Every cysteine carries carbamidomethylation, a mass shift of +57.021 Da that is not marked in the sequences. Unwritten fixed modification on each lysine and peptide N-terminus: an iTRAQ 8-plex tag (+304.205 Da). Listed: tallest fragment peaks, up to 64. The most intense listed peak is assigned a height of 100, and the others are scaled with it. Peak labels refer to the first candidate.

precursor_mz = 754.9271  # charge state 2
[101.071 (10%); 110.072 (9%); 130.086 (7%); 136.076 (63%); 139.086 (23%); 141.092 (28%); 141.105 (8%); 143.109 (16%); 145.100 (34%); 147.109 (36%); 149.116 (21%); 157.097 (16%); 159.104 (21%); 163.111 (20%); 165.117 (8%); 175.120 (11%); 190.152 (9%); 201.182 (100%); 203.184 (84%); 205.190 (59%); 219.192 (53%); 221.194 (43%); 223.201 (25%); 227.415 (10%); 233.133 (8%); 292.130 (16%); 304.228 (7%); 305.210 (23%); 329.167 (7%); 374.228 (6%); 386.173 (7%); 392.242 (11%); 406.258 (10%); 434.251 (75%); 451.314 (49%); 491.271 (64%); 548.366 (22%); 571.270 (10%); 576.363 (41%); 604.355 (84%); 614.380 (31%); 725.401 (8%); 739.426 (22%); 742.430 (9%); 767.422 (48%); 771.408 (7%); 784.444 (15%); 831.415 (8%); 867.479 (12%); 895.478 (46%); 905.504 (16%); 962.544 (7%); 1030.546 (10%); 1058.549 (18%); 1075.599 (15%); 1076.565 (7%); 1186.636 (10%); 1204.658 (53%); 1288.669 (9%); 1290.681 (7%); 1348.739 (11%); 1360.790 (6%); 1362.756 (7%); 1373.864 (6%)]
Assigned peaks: 451.314 y1, 614.380 y2, 742.430 y3, 905.504 y4, 1075.599 y6, 434.251 b1, 491.271 b2, 604.355 b3, 767.422 b4, 895.478 b5, 1058.549 b6, 725.401 y3-NH3, 406.258 a1, 576.363 a3, 739.426 a4, 867.479 a5, 1030.546 a6, 101.071 Imm-Q, 136.076 Imm-Y, 305.210 intact tag
Peptide call: EGLYQYK
Est. probability: 0.98
Runners-up: none
Modified residues: only the fixed ones | Molecular formula: C56[13C]14H109N15[15N]2O19 | Monoisotopic mass: 1507.8496 Da | Cleavages seen: 6 of 6 | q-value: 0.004 | Species: Capra hircus | Residues whose order the peaks leave open: none

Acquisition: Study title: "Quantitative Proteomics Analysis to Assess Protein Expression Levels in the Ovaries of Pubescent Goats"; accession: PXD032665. The sample material stems from Capra hircus. The sample: strain: Anhui white goat; material: ovary; itraq mix: prepubertal and pubertal ovaries. Digestion: trypsin. These spectra were measured on Q Exactive HF.